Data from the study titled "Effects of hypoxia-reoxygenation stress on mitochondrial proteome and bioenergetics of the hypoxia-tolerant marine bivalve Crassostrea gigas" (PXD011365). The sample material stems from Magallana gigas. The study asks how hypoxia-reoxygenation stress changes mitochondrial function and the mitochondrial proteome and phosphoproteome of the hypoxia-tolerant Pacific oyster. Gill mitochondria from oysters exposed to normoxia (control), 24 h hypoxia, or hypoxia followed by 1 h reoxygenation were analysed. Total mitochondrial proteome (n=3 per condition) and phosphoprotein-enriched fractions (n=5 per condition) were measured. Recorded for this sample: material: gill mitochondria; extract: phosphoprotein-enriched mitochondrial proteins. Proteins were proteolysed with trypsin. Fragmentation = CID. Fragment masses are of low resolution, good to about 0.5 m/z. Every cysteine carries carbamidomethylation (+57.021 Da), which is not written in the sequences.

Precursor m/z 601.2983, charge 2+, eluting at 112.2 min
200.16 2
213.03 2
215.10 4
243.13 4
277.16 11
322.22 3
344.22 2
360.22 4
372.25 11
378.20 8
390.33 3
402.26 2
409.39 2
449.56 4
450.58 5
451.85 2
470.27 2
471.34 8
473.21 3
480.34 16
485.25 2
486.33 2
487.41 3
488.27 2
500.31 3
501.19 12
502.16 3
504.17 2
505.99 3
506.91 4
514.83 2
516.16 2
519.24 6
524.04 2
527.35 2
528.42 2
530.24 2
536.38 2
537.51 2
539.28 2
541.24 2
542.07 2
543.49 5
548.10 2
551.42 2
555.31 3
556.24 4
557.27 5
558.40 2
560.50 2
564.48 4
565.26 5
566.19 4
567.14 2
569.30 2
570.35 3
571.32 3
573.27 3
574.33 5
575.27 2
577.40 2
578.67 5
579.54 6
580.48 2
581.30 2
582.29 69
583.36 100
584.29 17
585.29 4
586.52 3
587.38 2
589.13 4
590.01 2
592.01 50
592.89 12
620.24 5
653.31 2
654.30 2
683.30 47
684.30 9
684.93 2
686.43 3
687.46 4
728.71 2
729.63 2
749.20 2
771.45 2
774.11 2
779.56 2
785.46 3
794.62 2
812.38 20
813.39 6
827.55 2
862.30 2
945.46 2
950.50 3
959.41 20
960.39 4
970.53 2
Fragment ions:
582.29,y4
592.01,precursor-18^2
683.30,y5
812.38,y6
959.41,y7
480.34,y7^2
501.19,b4-18
372.25,b3-18
684.30,y5+i
519.24,b4
813.39,y6+i
565.26,y4-17
620.24,b5
215.10,a2
243.13,b2
960.39,y7+i
322.22,y2
502.16,b4-18+i
862.30,b7-18
ID: ELFETPYFR
Chance of being right: 99%
Modifications: none
Calculated monoisotopic mass: 1200.5815 Da
Precursor mass error: +0.4 ppm
Backbone bonds with an ion: 5 of 8
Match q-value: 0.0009